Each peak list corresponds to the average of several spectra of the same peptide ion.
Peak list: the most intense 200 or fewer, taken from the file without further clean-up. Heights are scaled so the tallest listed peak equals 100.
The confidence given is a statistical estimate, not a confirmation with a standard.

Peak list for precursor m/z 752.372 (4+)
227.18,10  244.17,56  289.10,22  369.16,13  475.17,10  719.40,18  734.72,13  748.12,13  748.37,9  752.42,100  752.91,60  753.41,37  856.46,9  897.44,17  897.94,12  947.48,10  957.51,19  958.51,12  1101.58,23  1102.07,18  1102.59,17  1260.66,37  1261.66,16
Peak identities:
719.40 → y7
856.46 → y8 +H
957.51 → y9 +T
897.44 → y17²⁺
1101.58 → y21²⁺
734.72 → y21³⁺
748.37 → y14-NH3²⁺
369.16 → b3-NH3
748.12 → precursor-NH3⁴⁺
289.10 → int. C(+57.02)Q
475.17 → int. WC(+57.02)Q
897.94 → y17²⁺+i
958.51 → y9+i
1102.07 → y21²⁺+i
1102.59 → y21²⁺+2i
Rank 1: QAWC(+57.02)QMPVIVSGHENQAITHSITVGSR
Confidence: low
Lower-ranked matches: -

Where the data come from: The biological material was derived from Escherichia coli. The peptide ions were fragmented by HCD.